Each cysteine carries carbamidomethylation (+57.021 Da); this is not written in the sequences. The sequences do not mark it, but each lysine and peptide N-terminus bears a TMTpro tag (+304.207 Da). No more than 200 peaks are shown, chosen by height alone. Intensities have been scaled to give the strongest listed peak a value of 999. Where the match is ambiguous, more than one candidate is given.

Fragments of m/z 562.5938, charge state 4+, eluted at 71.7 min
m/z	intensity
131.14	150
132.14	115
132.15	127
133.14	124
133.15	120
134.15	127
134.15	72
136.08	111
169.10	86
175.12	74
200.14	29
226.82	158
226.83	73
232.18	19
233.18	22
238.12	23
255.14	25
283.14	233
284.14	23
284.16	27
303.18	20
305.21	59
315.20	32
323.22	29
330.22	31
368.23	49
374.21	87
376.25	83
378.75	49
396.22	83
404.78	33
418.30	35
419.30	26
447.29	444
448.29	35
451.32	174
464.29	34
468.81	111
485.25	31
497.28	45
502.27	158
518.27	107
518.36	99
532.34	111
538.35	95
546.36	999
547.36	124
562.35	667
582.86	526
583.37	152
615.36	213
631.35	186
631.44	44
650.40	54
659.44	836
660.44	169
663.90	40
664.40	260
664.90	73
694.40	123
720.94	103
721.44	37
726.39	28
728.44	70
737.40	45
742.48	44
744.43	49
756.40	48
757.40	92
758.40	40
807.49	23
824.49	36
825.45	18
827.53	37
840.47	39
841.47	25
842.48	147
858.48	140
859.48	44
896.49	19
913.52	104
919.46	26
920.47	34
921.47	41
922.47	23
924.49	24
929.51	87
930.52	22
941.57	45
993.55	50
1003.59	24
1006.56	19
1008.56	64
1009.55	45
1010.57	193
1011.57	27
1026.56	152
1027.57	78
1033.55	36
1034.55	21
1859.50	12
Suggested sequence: KAQLDYLINEK
Est. probability: 98%
Modifications: only the fixed ones; Calculated monoisotopic mass: 2246.3456 Da; Precursor mass error: +0.2 ppm; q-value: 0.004; From protein: Survival protein SurA (surA, Q6MRQ7); Location: 60-70; Protein's organism: Bdellovibrio bacteriovorus
Assignments: 562.35 = y2-H2O; 582.86 = b5++; 664.40 = b6++; 451.32 = y1; 583.37 = b5++ isotope; 131.14 = tag reporter; 134.15 = tag reporter; 132.15 = tag reporter; 133.14 = tag reporter; 694.40 = y3; 133.15 = tag reporter; 132.14 = tag reporter; 468.81 = b3++; 136.08 = immonium Y; 720.94 = b7++; 664.90 = b6++ isotope; 134.15 = tag reporter; 305.21 = whole tag; 721.44 = b7++ isotope; 404.78 = b2++; 807.49 = y4

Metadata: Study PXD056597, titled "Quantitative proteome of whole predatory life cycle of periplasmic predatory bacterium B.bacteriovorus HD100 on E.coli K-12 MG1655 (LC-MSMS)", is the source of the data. The sample originates from Bdellovibrio bacteriovorus HD100. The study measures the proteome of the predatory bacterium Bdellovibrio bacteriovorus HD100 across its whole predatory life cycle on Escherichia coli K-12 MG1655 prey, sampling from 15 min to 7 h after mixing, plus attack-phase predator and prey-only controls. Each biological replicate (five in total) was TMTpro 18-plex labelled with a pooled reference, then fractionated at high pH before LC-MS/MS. Conditions of this sample: strain: HD100 and K-12 MG1655; material: cell pellet; genotype: wild type; medium: Ca/HEPES buffer. The enzyme used for digestion was trypsin. Measured on Orbitrap Fusion Lumos.